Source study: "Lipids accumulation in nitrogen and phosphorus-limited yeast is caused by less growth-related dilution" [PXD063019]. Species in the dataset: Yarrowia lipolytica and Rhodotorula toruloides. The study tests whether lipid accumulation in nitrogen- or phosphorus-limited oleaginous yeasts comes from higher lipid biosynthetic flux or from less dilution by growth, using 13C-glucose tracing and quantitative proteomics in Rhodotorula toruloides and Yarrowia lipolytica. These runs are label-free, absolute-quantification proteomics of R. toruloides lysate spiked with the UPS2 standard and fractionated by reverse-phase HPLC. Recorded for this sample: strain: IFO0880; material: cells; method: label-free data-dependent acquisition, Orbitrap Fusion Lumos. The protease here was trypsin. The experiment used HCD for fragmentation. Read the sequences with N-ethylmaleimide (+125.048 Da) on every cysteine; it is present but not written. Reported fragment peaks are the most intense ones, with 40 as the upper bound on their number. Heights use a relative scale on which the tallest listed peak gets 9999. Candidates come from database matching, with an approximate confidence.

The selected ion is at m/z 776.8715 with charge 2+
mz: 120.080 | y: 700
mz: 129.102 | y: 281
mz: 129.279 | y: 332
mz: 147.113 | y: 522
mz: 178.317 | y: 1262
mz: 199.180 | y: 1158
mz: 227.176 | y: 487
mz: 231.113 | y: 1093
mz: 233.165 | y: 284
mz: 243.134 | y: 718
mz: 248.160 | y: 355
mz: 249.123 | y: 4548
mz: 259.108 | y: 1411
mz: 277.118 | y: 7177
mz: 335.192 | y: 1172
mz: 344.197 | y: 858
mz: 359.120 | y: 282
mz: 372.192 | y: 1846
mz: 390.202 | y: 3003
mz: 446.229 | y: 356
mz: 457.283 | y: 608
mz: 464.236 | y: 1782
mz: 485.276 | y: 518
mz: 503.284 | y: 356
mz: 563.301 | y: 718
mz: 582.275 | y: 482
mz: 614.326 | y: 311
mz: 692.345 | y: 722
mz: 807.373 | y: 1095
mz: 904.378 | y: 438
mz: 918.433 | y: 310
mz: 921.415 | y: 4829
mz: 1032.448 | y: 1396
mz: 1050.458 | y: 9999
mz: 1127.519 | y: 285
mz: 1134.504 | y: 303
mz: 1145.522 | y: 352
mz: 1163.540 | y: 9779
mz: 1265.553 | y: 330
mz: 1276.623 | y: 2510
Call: EFIIENDEVESTK
Estimated confidence: 0.99
Lower-ranked matches: n/a
Mods: none | Elemental formula: C67H105N15O27 | Calculated mass: 1551.7304 Da | Explained intensity: 90%
Marked peaks:
120.080  immonium F
129.102  y1-H2O
147.113  y1
199.180  int. II-CO
227.176  int. II
243.134  int. IE
248.160  y2
249.123  a2
259.108  b2-H2O
277.118  b2
335.192  y3
359.120  int. END
372.192  b3-H2O
390.202  b3
446.229  y4-H2O
464.236  y4
485.276  b4-H2O
503.284  b4
563.301  y5
582.275  y10^2+
692.345  y6
807.373  y7
921.415  y8
1032.448  y9-H2O
1050.458  y9
1145.522  y10-H2O
1163.540  y10
1276.623  y11